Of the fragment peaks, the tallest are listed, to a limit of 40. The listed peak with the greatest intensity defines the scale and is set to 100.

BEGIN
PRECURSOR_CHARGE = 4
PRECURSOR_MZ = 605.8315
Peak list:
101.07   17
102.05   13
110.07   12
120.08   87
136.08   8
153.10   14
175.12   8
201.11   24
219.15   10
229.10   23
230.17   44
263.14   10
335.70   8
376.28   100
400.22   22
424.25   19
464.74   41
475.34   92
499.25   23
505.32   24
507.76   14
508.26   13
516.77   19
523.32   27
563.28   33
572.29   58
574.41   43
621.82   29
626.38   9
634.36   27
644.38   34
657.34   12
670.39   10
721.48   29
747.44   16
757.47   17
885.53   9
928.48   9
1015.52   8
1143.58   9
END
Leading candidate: (tmt)-GHVFEESQVAGTPMFVVK(tmt) (firm, 99%)
Modifications: a TMT 6/10/11-plex tag on the N-terminus and a TMT 6/10/11-plex tag on K18
Elemental formula: C105[13C]8H176N24[15N]2O30S
Precursor error: -0.3 ppm
Bond coverage: 13 of 17
Precursor neutral mass: 2419.297 Da
Explained peaks:
376.28  y1
475.34  y2
120.08  immonium F
572.29  b8++
230.17  cleaved tag
574.41  y3
464.74  b6++
563.28  b8-H2O++
621.82  b9++
721.48  y4
523.32  b3
201.11  int PM-CO
229.10  int PM
499.25  b7-H2O++
400.22  b5++
424.25  b2
101.07  immonium Q
508.26  b7++
102.05  immonium E
110.07  immonium H
657.34  b10++
670.39  b4
335.70  b4++

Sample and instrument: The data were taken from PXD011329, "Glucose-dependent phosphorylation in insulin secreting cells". The specimen is from Rattus norvegicus. The sample: strain: INS-1E; material: cell lysate; medium: Krebs-Ringer bicarbonate HEPES buffer; multiplexed conditions: high glucose 16.7 mM and low glucose 2.5 mM at 5, 30 and 60 min. Protease used: trypsin. Which instrument? LTQ Orbitrap Elite.